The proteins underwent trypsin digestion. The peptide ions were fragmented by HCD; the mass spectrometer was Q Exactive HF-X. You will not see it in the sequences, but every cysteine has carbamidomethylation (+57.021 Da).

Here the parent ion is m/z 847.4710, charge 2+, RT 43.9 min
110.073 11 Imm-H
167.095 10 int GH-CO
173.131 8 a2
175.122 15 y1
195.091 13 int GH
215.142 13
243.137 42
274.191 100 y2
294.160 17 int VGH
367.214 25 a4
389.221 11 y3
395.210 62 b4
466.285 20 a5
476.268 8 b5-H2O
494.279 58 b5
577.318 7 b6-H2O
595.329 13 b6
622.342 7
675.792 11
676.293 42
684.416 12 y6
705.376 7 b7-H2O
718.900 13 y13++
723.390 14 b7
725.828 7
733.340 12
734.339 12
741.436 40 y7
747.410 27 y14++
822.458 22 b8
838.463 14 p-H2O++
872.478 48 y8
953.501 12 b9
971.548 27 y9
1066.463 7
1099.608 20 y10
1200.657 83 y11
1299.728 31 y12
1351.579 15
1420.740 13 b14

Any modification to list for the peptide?
No, nothing to report.

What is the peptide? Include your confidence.
TVGHVTQVMGPVVDVR (prob. 99%)

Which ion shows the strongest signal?
m/z 274.191 = y2; the last 2 residues (VR), charge 1+.

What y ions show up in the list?
y1, y2, y3, y6, y7, y8, y9, y10, y11, y12, y13 and y14.

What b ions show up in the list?
b4, b5, b6, b7, b8, b9 and b14.